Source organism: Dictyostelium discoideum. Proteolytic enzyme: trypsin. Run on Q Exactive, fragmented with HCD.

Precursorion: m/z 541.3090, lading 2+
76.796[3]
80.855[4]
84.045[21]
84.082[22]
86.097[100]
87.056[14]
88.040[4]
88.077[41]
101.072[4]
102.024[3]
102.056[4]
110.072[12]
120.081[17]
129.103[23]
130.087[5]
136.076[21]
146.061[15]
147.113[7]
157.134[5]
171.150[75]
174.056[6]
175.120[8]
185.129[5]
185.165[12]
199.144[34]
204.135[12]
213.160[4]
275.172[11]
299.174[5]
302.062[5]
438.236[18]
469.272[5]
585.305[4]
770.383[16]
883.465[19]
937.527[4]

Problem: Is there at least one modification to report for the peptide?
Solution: Modifications to report: none.

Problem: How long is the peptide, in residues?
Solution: 10 residues.

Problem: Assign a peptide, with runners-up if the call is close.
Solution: VVLANFYAGK
Estimated confidence: 99%
Next best: none in contention

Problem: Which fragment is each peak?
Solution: 84.082 immonium K-NH3; 86.097 immonium L/I; 87.056 immonium N; 120.081 immonium F; 129.103 y1-H2O; 130.087 y1-NH3; 136.076 immonium Y; 147.113 y1; 157.134 int LA-CO; 171.150 a2; 185.129 int LA; 185.165 int VL-CO; 199.144 b2; 204.135 y2; 213.160 int VL; 275.172 y3; 299.174 int LAN; 438.236 y4; 585.305 y5; 770.383 y7; 883.465 y8

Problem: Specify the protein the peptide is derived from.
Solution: Phospholipid/glycerol acyltransferase domain-containing protein (DDB_G0289081, Q54I12), residues 2 to 11.

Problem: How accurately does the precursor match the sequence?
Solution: That is an error of +6.2 ppm, since the calculated m/z is 541.3057.

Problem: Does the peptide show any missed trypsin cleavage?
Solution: There are none.

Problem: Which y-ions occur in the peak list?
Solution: y1, y2, y3, y4, y5, y7 and y8.